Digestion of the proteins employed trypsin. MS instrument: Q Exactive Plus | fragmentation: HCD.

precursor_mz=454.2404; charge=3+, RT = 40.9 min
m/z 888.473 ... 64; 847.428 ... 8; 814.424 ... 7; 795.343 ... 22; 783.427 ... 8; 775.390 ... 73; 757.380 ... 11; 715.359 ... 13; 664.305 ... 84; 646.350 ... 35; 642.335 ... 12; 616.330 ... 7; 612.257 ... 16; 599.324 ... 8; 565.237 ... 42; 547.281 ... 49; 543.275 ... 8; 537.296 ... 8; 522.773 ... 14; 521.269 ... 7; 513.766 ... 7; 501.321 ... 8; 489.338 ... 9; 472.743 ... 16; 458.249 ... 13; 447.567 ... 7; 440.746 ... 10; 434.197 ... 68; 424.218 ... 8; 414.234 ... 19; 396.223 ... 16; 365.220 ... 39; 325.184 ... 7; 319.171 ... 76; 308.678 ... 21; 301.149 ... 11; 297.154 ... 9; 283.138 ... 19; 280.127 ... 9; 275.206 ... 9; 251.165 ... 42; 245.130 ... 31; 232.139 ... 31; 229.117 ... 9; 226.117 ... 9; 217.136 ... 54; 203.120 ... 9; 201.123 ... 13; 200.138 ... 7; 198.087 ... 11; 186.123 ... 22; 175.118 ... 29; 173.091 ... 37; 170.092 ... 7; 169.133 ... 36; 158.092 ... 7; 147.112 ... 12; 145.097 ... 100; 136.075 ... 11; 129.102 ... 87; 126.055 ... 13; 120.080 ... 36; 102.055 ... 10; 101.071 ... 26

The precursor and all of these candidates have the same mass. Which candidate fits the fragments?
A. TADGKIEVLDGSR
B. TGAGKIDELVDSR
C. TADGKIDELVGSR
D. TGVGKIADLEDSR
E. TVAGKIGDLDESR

Result: A, TADGKIEVLDGSR. Number of matched b and y ions: 11 for A, 1 for B, 6 for C, 1 for D and 2 for E.

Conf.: very strong
Ions assigned: imm E = 102.06; a2 = 145.10; y1-NH3 = 158.09; b2 = 173.09; y1 = 175.12; internal DGK = 301.15; y3 = 319.17; internal DGKI = 414.23; y4 = 434.20; y10^2 = 537.30; y5 = 547.28; y6 = 646.35; b7 = 715.36; y7-H2O = 757.38; y7 = 775.39; b8 = 814.42; y8 = 888.47